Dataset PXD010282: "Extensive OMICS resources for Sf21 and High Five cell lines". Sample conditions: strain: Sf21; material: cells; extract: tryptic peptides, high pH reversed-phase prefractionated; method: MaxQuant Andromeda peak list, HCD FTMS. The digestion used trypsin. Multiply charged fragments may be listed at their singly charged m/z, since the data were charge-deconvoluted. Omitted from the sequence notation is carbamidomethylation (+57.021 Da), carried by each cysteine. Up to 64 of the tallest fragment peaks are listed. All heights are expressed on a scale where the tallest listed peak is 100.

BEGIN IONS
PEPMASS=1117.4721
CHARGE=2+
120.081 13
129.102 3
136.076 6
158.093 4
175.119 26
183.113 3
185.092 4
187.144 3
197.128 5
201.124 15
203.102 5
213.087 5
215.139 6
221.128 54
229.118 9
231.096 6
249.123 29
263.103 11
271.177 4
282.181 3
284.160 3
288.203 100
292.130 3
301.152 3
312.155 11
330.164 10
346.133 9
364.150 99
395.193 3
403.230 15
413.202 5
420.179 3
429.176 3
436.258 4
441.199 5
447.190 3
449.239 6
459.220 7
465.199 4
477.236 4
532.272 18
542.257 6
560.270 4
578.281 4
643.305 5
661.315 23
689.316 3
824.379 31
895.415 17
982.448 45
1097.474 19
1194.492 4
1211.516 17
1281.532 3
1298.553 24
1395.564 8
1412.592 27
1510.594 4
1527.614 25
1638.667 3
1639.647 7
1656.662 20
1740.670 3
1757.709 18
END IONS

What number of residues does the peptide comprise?
Length: 19 residues.

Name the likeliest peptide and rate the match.
TFDLTEDNSNDSAYEEDLR
ID confidence: firm, 99%

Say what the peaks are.
175.119 → y1
288.203 → y2
403.230 → y3
532.272 → y4
661.315 → y5
824.379 → y6
895.415 → y7
982.448 → y8
1097.474 → y9
1211.516 → y10
1298.553 → y11
1412.592 → y12
1527.614 → y13
1656.662 → y14
1757.709 → y15
249.123 → b2
364.150 → b3
477.236 → b4
578.281 → b5
158.093 → y1-NH3
271.177 → y2-NH3
643.305 → y5-H2O
1194.492 → y10-NH3
1281.532 → y11-NH3
1395.564 → y12-NH3
1510.594 → y13-NH3
1639.647 → y14-NH3
1740.670 → y15-NH3
459.220 → b4-H2O
560.270 → b5-H2O
689.316 → b6-H2O
221.128 → a2
449.239 → a4
187.144 → internal LT-CO
197.128 → internal LT-H2O
201.124 → internal DL-CO
203.102 → internal TE-CO
213.087 → internal TE-H2O
215.139 → internal LT
229.118 → internal DL
231.096 → internal TE
263.103 → internal FD
312.155 → internal DLT-H2O
330.164 → internal DLT
120.081 → imm F
136.076 → imm Y

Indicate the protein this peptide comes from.
Regulation of nuclear pre-mRNA domain-containing protein 2 (LOC118279210, A0A9R0EYZ7, Spodoptera frugiperda), residues 686 to 704 (shared; other genes: 2).